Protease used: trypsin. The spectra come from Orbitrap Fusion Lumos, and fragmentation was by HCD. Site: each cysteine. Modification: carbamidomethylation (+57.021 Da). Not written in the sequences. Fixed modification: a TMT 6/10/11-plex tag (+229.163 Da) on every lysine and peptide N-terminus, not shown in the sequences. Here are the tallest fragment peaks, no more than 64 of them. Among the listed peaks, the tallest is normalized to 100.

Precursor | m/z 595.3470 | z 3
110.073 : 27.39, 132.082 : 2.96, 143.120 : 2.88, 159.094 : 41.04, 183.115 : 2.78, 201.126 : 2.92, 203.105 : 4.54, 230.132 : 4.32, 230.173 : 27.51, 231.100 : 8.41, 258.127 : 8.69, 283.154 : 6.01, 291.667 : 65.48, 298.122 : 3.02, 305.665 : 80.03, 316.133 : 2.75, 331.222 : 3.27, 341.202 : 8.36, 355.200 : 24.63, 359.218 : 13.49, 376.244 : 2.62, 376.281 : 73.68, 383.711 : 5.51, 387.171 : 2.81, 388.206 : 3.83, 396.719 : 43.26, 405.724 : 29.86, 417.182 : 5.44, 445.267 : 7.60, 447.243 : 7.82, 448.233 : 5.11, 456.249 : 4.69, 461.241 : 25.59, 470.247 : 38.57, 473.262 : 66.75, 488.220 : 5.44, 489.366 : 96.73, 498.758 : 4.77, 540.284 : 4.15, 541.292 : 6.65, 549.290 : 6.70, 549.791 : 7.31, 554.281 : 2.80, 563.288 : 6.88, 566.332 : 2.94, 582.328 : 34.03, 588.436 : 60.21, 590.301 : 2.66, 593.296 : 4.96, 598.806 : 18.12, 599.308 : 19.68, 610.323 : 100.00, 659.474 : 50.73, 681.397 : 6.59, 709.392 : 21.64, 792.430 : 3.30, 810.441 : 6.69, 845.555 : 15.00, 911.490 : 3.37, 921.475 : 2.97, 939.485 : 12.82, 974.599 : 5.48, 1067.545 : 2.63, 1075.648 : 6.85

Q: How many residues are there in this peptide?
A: Residues: 11.

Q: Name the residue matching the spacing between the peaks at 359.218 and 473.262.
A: Peak-to-peak difference 114.044; matches asparagine (N), residue mass 114.043.

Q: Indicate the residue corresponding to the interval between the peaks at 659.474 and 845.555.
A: The residue matching the gap of 186.081 is tryptophan (W), residue mass 186.079.

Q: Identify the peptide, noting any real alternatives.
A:
- ENHVTEWAVLK (very high, 99%)

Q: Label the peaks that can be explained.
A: 610.323 b3 | 489.366 y2 | 305.665 b3^2 | 376.281 y1 | 473.262 b2 | 588.436 y3 | 659.474 y4 | 396.719 b5-H2O^2 | 159.094 W immonium | 470.247 b6^2 | 582.328 a3 | 405.724 b5^2 | 230.173 tag ion | 110.073 H immonium | 461.241 b6-H2O^2 | 355.200 b4^2 | 709.392 b4 | 599.308 b8^2 isotope | 598.806 b8^2 | 845.555 y5 | 359.218 b1 | 939.485 b6 | 258.127 internal-WA | 231.100 internal-TE | 445.267 a2 | 563.288 b7^2 | 1075.648 y7 | 810.441 b5 | 681.397 a4 | 974.599 y6 | 488.220 internal-TEWA | 417.182 internal-TEW | 593.296 b3-NH3 | 203.105 internal-TE-CO | 230.132 internal-WA-CO | 911.490 a6 | 792.430 b5-H2O | 331.222 a1 | 298.122 internal-EW-H2O | 921.475 b6-H2O | 201.126 internal-VT | 387.171 internal-EWA | 554.281 b7-H2O^2 | 183.115 internal-VT-H2O | 316.133 internal-EW

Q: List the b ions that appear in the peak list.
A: b1, b2, b3, b4, b5, b6, b7 and b8.

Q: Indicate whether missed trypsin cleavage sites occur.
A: Missed cleavages: none.

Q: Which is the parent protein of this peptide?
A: Ribonuclease J (rnj, B8FQY7), residues 515 to 525.